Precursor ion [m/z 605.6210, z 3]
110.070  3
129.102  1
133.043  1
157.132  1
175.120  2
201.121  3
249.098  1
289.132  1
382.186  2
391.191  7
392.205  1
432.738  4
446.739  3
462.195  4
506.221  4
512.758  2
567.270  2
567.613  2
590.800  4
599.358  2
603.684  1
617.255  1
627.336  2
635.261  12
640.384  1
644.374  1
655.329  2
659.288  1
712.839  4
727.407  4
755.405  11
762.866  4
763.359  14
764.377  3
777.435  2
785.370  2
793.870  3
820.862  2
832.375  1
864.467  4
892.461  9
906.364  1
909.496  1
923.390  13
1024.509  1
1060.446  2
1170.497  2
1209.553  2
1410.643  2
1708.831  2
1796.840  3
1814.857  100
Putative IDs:
- DLLREQHC[+57.0215]KEDSER (99%)
PTMs: carbamidomethylation on C8
Precursor mass error: +1.9 ppm
Intensity explained: 85%
Bond coverage: 10 of 13
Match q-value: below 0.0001
Precursor neutral mass: 1813.841 Da
Order taken from the database: D1-L2, L3-R4, S12-E13
Ions assigned: prec = 1814.857, y6 = 763.359, y7 = 923.390, y5 = 635.261, b6 = 755.405, b7 = 892.461, y3 = 391.191, a7 = 864.467, b9(2+) = 590.800, a6 = 727.407, y7(2+) = 462.195, y4 = 506.221, b11(2+) = 712.839, a2 = 201.121, immonium H = 110.070, y12(2+) = 793.870, b7(2+) = 446.739, y8 = 1060.446, b13(2+) = 820.862, b5 = 627.336, b10(2+) = 655.329, y12-17(2+) = 785.370, y1 = 175.120, y9-18 = 1170.497, y6(2+) = 382.186, y5-18 = 617.255, y10(2+) = 659.288, y7-17 = 906.364, immonium C(cam) = 133.043, C[+57.0215]K internal = 289.132

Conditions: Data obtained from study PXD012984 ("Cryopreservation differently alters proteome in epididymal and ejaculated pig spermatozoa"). The origin of the sample is Sus scrofa domesticus. Recorded for this sample: material: spermatozoa. Protease for the digest: trypsin. Data were collected on TripleTOF 5600.